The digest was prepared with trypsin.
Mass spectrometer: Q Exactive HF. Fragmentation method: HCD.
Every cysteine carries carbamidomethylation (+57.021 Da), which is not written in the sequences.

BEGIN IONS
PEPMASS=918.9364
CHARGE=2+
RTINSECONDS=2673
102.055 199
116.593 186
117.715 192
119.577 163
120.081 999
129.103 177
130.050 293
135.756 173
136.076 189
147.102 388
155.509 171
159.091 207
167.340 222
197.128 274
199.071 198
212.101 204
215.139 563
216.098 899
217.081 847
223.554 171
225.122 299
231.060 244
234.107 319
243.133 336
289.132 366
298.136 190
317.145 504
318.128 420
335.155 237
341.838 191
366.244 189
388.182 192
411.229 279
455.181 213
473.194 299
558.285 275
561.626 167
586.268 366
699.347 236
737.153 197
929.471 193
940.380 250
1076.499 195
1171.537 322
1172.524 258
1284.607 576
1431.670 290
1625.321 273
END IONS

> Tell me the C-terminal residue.
Threonine, T.

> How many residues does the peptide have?
16 amino acid residues.

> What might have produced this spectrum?
1) ELDDICKPEAIFATNT 99%

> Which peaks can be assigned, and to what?
234.107,y2
335.155,y3
243.133,b2
586.268,b5
1171.537,b10
1284.607,b11
1431.670,b12
216.098,y2-H2O
217.081,y2-NH3
317.145,y3-H2O
318.128,y3-NH3
388.182,y4-H2O
225.122,b2-H2O
455.181,b4-H2O
102.055,a1
215.139,a2
231.060,internal DD
289.132,internal CK
298.136,internal PEA
558.285,internal PEAIF
120.081,imm(F)

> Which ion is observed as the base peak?
m/z 120.081 = imm(F); the immonium ion of phenylalanine.